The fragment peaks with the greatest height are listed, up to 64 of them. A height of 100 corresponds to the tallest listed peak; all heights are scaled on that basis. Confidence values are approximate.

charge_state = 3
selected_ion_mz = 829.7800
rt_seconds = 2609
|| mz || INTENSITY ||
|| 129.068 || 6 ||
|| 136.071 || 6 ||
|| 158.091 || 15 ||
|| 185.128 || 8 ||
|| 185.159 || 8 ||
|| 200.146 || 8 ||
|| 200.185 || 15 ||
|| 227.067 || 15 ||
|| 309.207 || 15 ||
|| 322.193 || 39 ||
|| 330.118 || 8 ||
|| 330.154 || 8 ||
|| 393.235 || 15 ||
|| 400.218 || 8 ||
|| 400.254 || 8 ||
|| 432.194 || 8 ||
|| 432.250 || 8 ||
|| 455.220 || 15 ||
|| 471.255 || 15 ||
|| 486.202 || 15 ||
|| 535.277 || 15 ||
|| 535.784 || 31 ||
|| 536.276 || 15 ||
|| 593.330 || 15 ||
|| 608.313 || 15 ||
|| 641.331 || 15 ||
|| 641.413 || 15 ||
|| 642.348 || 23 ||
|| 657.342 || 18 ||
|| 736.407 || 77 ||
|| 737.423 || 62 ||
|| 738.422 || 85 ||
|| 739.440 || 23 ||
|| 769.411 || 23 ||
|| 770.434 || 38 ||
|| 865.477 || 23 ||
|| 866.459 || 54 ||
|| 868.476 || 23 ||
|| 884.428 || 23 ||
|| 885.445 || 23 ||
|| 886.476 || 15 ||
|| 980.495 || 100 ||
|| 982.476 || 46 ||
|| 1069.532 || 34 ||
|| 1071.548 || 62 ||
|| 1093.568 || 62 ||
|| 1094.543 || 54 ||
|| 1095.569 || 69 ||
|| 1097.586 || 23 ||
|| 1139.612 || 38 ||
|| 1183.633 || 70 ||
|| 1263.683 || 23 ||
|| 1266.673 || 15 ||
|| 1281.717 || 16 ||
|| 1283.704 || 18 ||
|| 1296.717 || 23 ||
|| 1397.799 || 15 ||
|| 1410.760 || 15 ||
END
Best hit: IVPPIYNAIDQGLLDEPVFAFR (fairly high, 90%)
Modified residues: none
Elemental formula: C118H179N27O32
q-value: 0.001
Observed mass: 2486.318 Da
Residues the ladder does not order: I1-A8, I9-Q11, G12-L13, D15-E16, P17-A20, F21-R22
Matched peaks:
322.193	y2 +FR
736.407	y6
980.495	y8 +DE
1093.568	y9 +L
1263.683	y11 +GL
868.476	b8
158.091	y1-NH3

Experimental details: The peptides result from digestion with trypsin. The instrument in this experiment was TripleTOF 6600+.